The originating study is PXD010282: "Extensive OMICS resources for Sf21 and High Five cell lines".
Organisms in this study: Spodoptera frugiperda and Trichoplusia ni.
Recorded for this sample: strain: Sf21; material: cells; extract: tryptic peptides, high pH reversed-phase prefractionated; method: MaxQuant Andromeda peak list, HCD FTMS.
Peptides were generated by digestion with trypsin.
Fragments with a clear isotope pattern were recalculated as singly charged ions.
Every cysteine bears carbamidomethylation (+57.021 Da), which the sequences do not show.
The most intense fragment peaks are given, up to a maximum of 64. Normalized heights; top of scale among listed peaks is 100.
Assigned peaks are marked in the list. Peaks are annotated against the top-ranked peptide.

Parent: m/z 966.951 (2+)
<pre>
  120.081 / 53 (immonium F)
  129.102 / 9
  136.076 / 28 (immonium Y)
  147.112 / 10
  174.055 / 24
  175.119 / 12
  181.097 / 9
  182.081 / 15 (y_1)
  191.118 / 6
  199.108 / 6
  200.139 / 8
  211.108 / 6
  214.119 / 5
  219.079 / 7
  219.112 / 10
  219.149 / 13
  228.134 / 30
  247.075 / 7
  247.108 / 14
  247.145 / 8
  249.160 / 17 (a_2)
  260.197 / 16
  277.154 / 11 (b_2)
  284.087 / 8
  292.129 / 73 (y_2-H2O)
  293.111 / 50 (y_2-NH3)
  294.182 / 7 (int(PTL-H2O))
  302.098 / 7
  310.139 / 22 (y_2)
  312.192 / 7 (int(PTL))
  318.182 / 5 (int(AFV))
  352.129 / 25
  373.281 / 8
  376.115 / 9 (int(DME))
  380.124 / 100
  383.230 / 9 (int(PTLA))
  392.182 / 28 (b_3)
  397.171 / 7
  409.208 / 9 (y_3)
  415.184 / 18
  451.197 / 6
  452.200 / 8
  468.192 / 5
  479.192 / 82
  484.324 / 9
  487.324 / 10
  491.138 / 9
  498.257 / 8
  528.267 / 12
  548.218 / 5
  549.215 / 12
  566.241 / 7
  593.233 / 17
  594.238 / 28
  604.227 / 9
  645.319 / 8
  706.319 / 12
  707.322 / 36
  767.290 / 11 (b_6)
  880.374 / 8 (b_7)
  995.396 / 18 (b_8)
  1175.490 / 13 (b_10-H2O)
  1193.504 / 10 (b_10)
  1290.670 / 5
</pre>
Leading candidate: YLDMEDIDPTLAFVQY [99%]
Mods: none; Theoretical neutral mass: 1931.8863 Da; Cleavages seen: 9 of 15; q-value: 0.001; Observed mass: 1931.887 Da; Specificity: one end was not made by the enzyme